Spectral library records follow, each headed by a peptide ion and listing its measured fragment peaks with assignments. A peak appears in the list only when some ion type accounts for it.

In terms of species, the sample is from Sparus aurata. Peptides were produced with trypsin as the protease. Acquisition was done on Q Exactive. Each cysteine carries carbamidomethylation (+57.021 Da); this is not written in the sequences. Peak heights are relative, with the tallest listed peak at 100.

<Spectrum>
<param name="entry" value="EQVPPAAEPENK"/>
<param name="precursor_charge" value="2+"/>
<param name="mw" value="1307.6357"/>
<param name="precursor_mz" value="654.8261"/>
<mz>101.071 102.055 129.102 130.086 141.102 147.113 169.097 169.134 173.092 197.128 201.087 227.102 230.113 240.098 240.134 241.082 244.129 258.108 261.155 266.149 298.140 337.187 339.166 341.145 357.176 369.176 428.214 466.230 469.239 476.740 487.250 598.285 616.292 687.328 758.368 855.418 934.456 952.472 1051.534</mz>
<intensity>3 18 17 5 4 8 5 5 3 4 4 4 5 76 4 15 6 86 19 7 3 8 17 5 13 4 18 27 3 80 42 5 6 10 9 32 5 100 5</intensity>
<ion>"imm. Q" "a1" "y1-18" "y1-17" "int(PA-28)" "y1" "int(PA)" "int(VP-28)" "int(AE-28)" "int(VP)" "int(AE)" "int(EP)" "a2" "b2-18" "int(PAA)" "b2-17" "y2-17" "b2" "y2" "int(PPA)" "int(AEP)" "int(PPAA)" "b3-18" "int(PEN)" "b3" "int(PAAE)" "y8(2+)" "int(PPAAE)" "y4-18" "y9(2+)" "y4" "y5-18" "y5" "y6" "y7" "y8" "y9-18" "y9" "y10"</ion>
</Spectrum>
Posterior probability: 99%